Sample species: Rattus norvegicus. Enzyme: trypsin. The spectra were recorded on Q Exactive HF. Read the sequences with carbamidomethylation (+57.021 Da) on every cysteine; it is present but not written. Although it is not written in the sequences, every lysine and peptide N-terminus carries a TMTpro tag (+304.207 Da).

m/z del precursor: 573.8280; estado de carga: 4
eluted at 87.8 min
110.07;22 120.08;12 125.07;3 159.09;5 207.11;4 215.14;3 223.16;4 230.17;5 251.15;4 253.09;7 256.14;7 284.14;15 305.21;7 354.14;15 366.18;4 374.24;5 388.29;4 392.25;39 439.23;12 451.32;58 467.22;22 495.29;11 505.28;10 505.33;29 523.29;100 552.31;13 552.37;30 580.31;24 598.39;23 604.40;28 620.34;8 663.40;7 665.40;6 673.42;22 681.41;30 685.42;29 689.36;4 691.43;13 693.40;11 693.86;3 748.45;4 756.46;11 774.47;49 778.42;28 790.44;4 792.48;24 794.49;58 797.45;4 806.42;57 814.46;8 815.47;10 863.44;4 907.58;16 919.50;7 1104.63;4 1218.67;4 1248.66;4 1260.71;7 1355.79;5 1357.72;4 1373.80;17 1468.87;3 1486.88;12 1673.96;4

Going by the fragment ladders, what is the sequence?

The precursor has m/z 573.8280 and charge 4+, which gives a neutral mass of 2291.283 Da.

y-ion series, C-terminus onward, starting at 19.018 (water plus a proton):
y1 451.32: +432.30 = K(+304.21)
y2 552.37: +101.05 = T
y3 681.41: +129.04 = E
y4 794.49: +113.08 = L/I
y5 907.58: +113.09 = L/I
y ion 1260.71: +353.13 = an unassigned stretch
y ion 1373.80: +113.09 = L/I
y ion 1486.88: +113.08 = L/I
Between the last y ion and the whole peptide (MH+): 805.41 = an unassigned stretch

Take a proton (1.007) as the start and read the b series from the N-terminus:
b1 392.25: +391.24 = S with the terminal +304.21
b2 523.29: +131.04 = M
b3 620.34: +97.05 = P
b4 806.42: +186.08 = W
b5 919.50: +113.08 = L/I
b ion 1248.66: +329.16 = an unassigned stretch

Between the cleavages of b 1248.66 and y 1260.71, by the precursor mass: 216.07 = tentatively D + T, or E + S, order unknown
Between the cleavages of b 1248.66 and y 907.58, by the precursor mass: 137.06 = H

Partial sequence: SMPWLL(216.07 Da)HLLETK. L is written for L/I.

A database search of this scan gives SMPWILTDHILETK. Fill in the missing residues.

216.07 = TD (calculated 216.075)
Calculated mass 2291.284 Da; observed 2291.283 Da.

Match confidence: 0.99
Labelled peaks:
110.07: H immonium
159.09: W immonium
215.14: int. LT
223.16: int. HI-28
251.15: int. HI
253.09: int. DH
256.14: int. PW-28
284.14: int. PW
305.21: cleaved tag
354.14: int. TDH
366.18: int. DHI
392.25: b1
451.32: y1
467.22: int. LTDH
495.29: a2
505.28: b2-18
523.29: b2
552.37: y2
620.34: b3
663.40: y3-18
681.41: y3
778.42: a4
794.49: y4
806.42: b4
907.58: y5
919.50: b5
1248.66: b8
1260.71: y8
1355.79: y9-18
1373.80: y9
1468.87: y10-18
1486.88: y10